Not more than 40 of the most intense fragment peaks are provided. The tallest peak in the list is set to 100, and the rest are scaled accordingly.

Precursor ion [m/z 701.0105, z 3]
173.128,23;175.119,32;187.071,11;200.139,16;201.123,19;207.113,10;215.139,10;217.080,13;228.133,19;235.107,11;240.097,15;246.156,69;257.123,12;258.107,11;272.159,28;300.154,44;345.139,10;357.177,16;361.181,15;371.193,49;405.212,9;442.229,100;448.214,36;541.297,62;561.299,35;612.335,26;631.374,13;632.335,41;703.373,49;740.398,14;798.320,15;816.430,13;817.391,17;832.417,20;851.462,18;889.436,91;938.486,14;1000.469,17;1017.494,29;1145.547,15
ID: [+57.0215]-LEAAVAQSEQQGEAALSDAR
Match probability: 70%
Other possibilities: another sequence or form, probability 30%
Fragment assignments:
m/z 173.128: internal LS-CO
m/z 175.119: y1
m/z 187.071: internal GE
m/z 201.123: internal LS
m/z 217.080: internal SE
m/z 240.097: internal EQ-H2O
m/z 246.156: y2
m/z 257.123: internal QQ
m/z 258.107: internal EQ
m/z 272.159: a2
m/z 300.154: b2
m/z 345.139: internal QSE
m/z 361.181: y3
m/z 371.193: b3
m/z 442.229: b4
m/z 448.214: y4
m/z 541.297: b5
m/z 561.299: y5
m/z 612.335: b6
m/z 632.335: y6
m/z 703.373: y7
m/z 740.398: b7
m/z 832.417: y8
m/z 889.436: y9
m/z 1000.469: y10-NH3
m/z 1017.494: y10
m/z 1145.547: y11

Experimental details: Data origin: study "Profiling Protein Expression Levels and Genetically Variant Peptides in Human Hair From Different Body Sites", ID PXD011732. The sample analysed here came from Homo sapiens. The protease here was trypsin. Measured on Q Exactive (HCD).